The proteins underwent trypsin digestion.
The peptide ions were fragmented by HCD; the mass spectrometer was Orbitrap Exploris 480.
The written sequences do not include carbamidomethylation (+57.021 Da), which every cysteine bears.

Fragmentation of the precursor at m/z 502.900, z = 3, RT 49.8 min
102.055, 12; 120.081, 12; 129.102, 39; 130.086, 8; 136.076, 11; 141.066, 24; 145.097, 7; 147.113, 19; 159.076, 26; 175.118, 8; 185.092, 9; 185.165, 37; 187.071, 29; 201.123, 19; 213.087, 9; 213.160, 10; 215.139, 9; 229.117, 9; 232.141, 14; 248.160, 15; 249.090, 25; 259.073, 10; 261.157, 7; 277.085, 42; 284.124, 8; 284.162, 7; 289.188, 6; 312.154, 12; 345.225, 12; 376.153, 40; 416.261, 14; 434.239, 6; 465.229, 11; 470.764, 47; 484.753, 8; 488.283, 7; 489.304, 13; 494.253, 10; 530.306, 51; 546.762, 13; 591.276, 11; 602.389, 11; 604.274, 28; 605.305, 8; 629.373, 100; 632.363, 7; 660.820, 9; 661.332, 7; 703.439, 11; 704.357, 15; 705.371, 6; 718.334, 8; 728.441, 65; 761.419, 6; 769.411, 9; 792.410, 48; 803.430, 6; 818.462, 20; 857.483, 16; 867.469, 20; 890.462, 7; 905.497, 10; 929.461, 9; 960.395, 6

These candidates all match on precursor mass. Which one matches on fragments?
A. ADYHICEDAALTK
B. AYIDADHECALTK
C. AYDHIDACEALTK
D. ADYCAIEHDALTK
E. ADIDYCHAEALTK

(E)
b and y ions matched: 5 for A, 3 for B, 3 for C, 6 for D and 11 for E.

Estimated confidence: confident
Peak assignments: y1 147.113 | y2 248.160 | y6 632.363 | y7 769.411 | y8 929.461 | y8(2+) 465.229 | y9(2+) 546.762 | y10(2+) 604.274 | y11(2+) 660.820 | y12(2+) 718.334 | b2 187.071 | y1-H2O 129.102 | y1-NH3 130.086 | a2 159.076 | imm(E) 102.055 | imm(Y) 136.076
Another precursor seems to contribute: M(ox)EVVNALGR, 2+, precursor 502.76. Ions: y1 175.118 | y2 232.141 | b2 277.085 | y3 345.225 | b3 376.153 | y4 416.261 | y5 530.306 | y6 629.373 | y7 728.441 | y8 857.483